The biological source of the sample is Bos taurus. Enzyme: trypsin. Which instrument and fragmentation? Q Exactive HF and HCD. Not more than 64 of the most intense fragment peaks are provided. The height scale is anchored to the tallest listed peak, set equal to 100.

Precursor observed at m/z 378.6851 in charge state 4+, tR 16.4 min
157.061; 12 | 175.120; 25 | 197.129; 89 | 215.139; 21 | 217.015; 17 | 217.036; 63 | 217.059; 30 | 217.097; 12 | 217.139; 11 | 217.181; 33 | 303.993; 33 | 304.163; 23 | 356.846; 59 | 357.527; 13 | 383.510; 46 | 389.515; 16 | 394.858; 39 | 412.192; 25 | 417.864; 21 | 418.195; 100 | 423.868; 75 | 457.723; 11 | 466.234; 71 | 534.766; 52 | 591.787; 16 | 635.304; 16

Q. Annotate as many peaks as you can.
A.
- 175.120: y1
- 304.163: y2
- 466.234: y7++
- 534.766: y8++
- 356.846: y8+++
- 591.787: y9++
- 394.858: y9+++
- 635.304: y10++
- 423.868: y10+++
- 457.723: y7-NH3++
- 215.139: a2

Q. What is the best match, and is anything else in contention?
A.
1) ELSNHNERVEER - high

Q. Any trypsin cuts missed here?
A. Yes, 1; the enzyme did not cut after R8.

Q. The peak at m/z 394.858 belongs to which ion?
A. Peak at m/z 394.858, assigned y9+++: the last 9 residues (NHNERVEER), charge 3+.